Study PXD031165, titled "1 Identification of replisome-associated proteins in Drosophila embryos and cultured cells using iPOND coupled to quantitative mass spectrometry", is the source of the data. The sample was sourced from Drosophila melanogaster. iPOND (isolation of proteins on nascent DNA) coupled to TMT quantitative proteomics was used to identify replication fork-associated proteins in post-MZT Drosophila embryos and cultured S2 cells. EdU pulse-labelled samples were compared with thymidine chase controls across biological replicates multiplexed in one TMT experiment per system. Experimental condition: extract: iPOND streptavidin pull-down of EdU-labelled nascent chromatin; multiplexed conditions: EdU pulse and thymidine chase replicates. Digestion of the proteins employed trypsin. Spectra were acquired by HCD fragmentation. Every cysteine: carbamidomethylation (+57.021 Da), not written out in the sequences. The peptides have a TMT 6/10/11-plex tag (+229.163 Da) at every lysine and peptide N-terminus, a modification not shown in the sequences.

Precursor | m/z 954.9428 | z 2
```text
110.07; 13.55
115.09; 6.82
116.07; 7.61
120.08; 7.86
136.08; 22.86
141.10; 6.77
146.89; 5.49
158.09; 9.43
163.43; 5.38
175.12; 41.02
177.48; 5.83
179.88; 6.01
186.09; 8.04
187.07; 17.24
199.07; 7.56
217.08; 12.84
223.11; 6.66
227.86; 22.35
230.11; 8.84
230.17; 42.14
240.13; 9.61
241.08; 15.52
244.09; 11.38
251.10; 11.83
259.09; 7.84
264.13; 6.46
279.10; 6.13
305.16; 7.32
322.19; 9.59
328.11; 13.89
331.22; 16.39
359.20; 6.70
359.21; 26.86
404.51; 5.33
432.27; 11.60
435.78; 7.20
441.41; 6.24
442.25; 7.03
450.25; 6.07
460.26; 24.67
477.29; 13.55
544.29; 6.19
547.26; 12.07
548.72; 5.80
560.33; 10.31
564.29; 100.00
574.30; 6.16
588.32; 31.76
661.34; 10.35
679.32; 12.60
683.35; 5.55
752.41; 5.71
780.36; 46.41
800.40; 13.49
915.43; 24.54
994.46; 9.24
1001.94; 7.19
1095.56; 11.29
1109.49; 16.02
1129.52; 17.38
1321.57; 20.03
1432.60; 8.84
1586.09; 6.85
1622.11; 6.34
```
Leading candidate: ETQPDDVDTDNQFR, probability 99%
Mods: only the fixed ones | Formula: C76[13C]4H122N21[15N]O32 | Matched intensity: 65% | Backbone bonds with an ion: 11 of 13 | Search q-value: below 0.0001 | Observed mass: 1907.871 Da | Residues the ladder does not order: P4-D5, V7-D8
Peak annotations: 120.08 F immonium, 158.09 y1-NH3, 175.12 y1, 199.07 internal DT-H2O, 217.08 internal DT, 230.11 internal TQ, 230.17 cleaved tag, 305.16 y2-NH3, 322.19 y2, 328.11 internal PDD, 331.22 a1, 359.21 b1, 432.27 a2, 442.25 b2-H2O, 450.25 y3, 460.26 b2, 547.26 y4-NH3, 560.33 a3, 564.29 y4, 588.32 b3, 679.32 y5, 780.36 y6, 800.40 b5, 915.43 b6, 994.46 y8, 1109.49 y9, 1129.52 b8, 1321.57 y11, 1432.60 y12-NH3